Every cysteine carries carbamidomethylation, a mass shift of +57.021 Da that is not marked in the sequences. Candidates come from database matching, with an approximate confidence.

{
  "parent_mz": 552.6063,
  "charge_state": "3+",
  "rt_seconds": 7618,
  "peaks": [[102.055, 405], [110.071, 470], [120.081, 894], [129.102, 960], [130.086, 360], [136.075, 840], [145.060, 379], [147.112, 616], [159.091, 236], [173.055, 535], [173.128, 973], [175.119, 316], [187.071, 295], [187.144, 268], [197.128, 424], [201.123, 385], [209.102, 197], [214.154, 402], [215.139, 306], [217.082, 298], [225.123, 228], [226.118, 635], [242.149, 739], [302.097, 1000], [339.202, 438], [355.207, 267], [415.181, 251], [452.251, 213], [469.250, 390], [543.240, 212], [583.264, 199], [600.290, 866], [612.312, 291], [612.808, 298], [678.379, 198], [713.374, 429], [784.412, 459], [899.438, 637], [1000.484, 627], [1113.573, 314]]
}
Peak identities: 147.112 y1 +K, 355.207 y3 +HA, 469.250 y4 +N, 600.290 y5 +M, 713.374 y6 +L, 784.412 y7 +A, 899.438 y8 +D, 1000.484 y9 +T, 1113.573 y10 +I, 173.055 b2 +N(deam)G, 302.097 b3 +E, 415.181 b4 +L, 543.240 b5 +Q, 129.102 y1-H2O, 130.086 y1-NH3, 201.123 y2-NH3, 583.264 y5-NH3, 612.312 y11-H2O(2+), 612.808 y11-NH3(2+), 145.060 a2, 187.071 int. GE, 187.144 int. IT-CO, 197.128 int. IT-H2O, 209.102 int. HA, 214.154 int. LQ-CO, 215.139 int. IT, 217.082 int. TD, 242.149 int. LQ, 102.055 Imm-E, 110.071 Imm-H
Match: N(deam)GELQITDALMNHAK (confident, 98%)
Mods: deamidation on N1 | Formula: C69H114N20O25S | Error: -0.8 ppm | Cleavages seen: 12 of 14 | Measured neutral mass: 1654.797 Da

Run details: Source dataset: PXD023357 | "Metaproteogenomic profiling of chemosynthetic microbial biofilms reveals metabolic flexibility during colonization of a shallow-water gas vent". Sample details: organism: microbial mat metagenome (Epsilon- and Gammaproteobacteria); material: filamentous microbial biofilm; setting: shallow-water marine gas vent, about 3 m depth; extract: total protein, Laemmli buffer and urea, in-gel trypsin digest; method: label-free nanoLC-MS/MS, C18, Q Exactive HF, data-dependent acquisition. Proteolytic enzyme: trypsin.